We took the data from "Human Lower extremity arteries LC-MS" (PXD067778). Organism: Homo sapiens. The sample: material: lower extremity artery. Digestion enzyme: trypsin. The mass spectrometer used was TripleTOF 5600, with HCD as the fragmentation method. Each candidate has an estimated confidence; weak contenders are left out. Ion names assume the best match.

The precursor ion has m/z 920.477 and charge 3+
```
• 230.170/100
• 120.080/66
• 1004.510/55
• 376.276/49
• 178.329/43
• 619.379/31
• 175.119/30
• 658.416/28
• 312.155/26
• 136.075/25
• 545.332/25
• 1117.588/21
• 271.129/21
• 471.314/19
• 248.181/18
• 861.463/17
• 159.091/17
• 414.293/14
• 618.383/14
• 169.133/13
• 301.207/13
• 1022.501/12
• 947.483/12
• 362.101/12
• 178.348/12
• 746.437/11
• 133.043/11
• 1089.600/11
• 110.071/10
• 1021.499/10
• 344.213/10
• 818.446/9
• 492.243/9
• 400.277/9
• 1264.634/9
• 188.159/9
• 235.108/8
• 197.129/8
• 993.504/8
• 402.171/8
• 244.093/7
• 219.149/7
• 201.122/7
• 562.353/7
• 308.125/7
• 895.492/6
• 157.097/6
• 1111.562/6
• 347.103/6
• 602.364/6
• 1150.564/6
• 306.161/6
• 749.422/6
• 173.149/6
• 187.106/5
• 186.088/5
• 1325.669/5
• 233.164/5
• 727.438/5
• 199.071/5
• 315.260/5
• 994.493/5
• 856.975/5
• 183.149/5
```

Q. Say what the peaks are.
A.
m/z 120.080: F immonium
m/z 133.043: C(cam) immonium
m/z 159.091: W immonium
m/z 230.170: tag ion
m/z 301.207: b1
m/z 347.103: C(+57.02)EG internal
m/z 376.276: y1
m/z 414.293: b2
m/z 545.332: b3
m/z 562.353: y2
m/z 619.379: y3
m/z 658.416: b4
m/z 818.446: b5
m/z 895.492: y5
m/z 947.483: b6
m/z 993.504: y6-17
m/z 1004.510: b7
m/z 1089.600: a8
m/z 1111.562: y7
m/z 1117.588: b8
m/z 1325.669: y9

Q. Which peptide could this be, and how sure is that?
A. (+229.16)-ALMLC(+57.02)EGLFVADVTDFEGWK(+229.16)
Confidence: 0.99

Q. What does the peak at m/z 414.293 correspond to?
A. What appears at m/z 414.293 is b2, namely the first 2 residues (AL), charge 1+.

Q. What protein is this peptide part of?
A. Galectin-3-binding protein (LGALS3BP, Q08380), residues 522 to 541.